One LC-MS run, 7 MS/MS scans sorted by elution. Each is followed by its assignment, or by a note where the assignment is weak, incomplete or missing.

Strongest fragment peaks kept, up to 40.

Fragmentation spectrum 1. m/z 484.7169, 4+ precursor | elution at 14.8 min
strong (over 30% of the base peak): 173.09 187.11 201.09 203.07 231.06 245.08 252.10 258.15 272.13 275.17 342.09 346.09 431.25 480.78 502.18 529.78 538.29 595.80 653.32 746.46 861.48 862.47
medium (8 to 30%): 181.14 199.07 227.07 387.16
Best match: AAEDDEDDDVDTK(+114.04)KQK, probability 0.55; else AAEDDEDDDVDTKK(+114.04)QK, probability 0.45
Protein: Prothymosin alpha (PTMA, P06454)
Organism: Homo sapiens
Explained peaks for the leading candidate: int. AE-CO (173.09); int. AE (201.09); int. DD-CO (203.07); int. ED-H2O (227.07); int. DD (231.06); int. ED (245.08); y2-NH3 (258.15); b3 (272.13); y2 (275.17); int. DDD (346.09); b4 (387.16); y6^2 (431.25); y7^2 (480.78); b5 (502.18); y8-NH3^2 (529.78); y8^2 (538.29); y9^2 (595.80); y10^2 (653.32); y5 (746.46); y6 (861.48)

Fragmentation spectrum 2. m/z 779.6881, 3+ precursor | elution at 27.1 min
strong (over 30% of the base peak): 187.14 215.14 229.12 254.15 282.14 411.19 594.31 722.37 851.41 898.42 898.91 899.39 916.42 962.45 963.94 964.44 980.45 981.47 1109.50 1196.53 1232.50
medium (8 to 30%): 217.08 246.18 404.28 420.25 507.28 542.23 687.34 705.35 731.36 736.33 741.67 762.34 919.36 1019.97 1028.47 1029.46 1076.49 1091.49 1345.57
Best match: (-17.03)-QAVEMKNDK(+114.04)SEEEQSSSSVK, probability 0.98
PTMs: cyclisation to pyroglutamate on the N-terminus and a diglycine remnant of ubiquitin on K9
Monoisotopic mass: 2336.0438 Da
Bonds covered: 13 of 19
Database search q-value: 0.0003
Protein: Heterogeneous nuclear ribonucleoproteins C1/C2 (HNRNPC, P07910)
Organism: Homo sapiens
Residues the ladder does not order: Q1-V3, K6-D8, V19-K20
Explained peaks: int. SE (217.08); int. VE (229.12); y2 (246.18); a3 (254.15); b3 (282.14); b4 (411.19); y4 (420.25); y5 (507.28); b5 (542.23); y6 (594.31); y7-NH3 (705.35); y7 (722.37); y8 (851.41); y15^2 (898.42); b8 (899.39); y9-H2O (962.45); y16^2 (963.94); y16^2 M+1 (964.44); y9 (980.45); y17^2 (1028.47); y10-H2O (1091.49); y10 (1109.50); y11 (1196.53)

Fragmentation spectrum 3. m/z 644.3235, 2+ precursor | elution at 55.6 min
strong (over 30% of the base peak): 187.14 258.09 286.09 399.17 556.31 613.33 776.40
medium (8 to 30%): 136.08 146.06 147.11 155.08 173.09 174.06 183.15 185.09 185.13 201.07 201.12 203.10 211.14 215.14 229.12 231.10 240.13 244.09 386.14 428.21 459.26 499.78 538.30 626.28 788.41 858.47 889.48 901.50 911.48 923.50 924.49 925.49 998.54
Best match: GC[+125.0477]LLYGPPGTGK, probability 0.90
Protein: 26S proteasome regulatory subunit 10B (PSMC6, P62333)
Organism: Homo sapiens
Explained peaks: imm(Y) (136.08); y1 (147.11); int. GP (155.08); a2 (258.09); b2 (286.09); b3 (399.17); y5 (459.26); y6-H2O (538.30); y6 (556.31); y7 (613.33); y8 (776.40); y9 (889.48)

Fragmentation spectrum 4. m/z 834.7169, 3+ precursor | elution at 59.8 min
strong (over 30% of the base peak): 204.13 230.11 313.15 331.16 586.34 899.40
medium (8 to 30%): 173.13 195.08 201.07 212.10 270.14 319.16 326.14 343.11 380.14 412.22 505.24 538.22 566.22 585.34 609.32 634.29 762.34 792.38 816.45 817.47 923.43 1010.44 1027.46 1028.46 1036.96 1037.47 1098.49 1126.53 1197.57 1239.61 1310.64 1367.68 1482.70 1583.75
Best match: TQTVC[+125.0477]NFTDGALVQHQEWDGK, probability 0.90
Explained peaks: y2 (204.13); b2-H2O (212.10); b2 (230.11); b3-H2O (313.15); y3 (319.16); b3 (331.16); int. C[+125.0477]N (343.11); b4-H2O (412.22); y4 (505.24); y5 (634.29); y6 (762.34); y14^2 (792.38); y7 (899.40); y8-NH3 (1010.44); y8 (1027.46); y8 M+1 (1028.46); y17^2 (1036.96); y17^2 M+1 (1037.47); y9 (1126.53); y10 (1239.61); y11 (1310.64); y12 (1367.68); y13 (1482.70); y14 (1583.75)

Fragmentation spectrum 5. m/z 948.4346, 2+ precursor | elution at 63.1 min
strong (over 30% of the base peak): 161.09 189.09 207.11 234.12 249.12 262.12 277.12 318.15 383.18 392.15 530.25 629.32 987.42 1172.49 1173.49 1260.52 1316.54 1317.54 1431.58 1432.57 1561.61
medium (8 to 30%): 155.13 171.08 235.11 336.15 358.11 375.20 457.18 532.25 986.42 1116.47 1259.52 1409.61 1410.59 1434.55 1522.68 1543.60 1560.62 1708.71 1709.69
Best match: NFILDQC[+125.0477]NVYNSGQR, probability 0.60
Explained peaks: a2 (234.12); b2 (262.12); b3 (375.20)

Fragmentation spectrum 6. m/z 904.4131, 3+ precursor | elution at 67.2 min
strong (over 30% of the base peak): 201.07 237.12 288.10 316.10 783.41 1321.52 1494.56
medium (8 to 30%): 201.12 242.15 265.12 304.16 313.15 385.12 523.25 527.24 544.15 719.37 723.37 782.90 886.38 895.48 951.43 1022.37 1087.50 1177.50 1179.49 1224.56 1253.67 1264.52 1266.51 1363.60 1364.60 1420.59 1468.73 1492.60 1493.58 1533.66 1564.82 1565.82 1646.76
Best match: TYSWDNAQVILVGNKC[+125.0477]DMEDER, probability 0.45; else TYSWDNAQVLLVGNKC[+125.0477]DMEDER, probability 0.45
Explained peaks for the leading candidate: a2 (237.12); b2 (265.12); y2 (304.16); y7 (1022.37); y18^2 (1087.50); y10 (1321.52); y11 (1420.59); y12 (1533.66); y13 (1646.76)

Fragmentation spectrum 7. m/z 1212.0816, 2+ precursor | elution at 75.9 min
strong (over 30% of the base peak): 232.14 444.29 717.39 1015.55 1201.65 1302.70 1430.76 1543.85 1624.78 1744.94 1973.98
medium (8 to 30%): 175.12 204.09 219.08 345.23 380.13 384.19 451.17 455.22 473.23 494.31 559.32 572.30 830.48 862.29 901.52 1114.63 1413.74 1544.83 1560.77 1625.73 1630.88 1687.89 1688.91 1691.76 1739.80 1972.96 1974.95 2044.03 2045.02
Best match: TMM[+15.9949]AC[+125.0477]GGSIQTSVNALSADVLGR, probability 0.60; else TM[+15.9949]MAC[+125.0477]GGSIQTSVNALSADVLGR, probability 0.25
Protein: T-complex protein 1 subunit eta (CCT7, Q99832)
Organism: Homo sapiens
Explained peaks for the leading candidate: y1 (175.12); int. M[+15.9949]A (219.08); y2 (232.14); y3 (345.23); b3 (380.13); y4 (444.29); b4 (451.17); y5 (559.32); y7 (717.39); y8 (830.48); b8-H2O (862.29); y9 (901.52); y10 (1015.55); y11 (1114.63); y12 (1201.65); y13 (1302.70); y14-NH3 (1413.74); y14 (1430.76); y15 (1543.85); y16 (1630.88); y17 (1687.89); y18 (1744.94); y19 (1972.96); y20 (2044.03); y20 M+1 (2045.02)

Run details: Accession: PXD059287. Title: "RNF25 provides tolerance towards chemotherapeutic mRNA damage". Source species: Homo sapiens. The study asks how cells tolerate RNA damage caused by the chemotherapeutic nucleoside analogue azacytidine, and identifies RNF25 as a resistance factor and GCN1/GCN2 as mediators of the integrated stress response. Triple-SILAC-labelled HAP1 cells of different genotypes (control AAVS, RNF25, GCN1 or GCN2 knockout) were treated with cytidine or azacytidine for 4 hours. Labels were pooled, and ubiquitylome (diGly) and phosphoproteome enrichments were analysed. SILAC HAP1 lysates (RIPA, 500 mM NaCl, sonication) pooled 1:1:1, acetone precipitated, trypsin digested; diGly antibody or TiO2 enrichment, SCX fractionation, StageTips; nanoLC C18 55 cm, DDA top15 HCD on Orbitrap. Sample details: strain: HAP1; material: cells; dose: 5 µM; time: 4 hours; extract: diGly (ubiquitin remnant) peptide enrichment. The peptides result from digestion with trypsin. Spectra from Q Exactive Plus, fragmentation method HCD.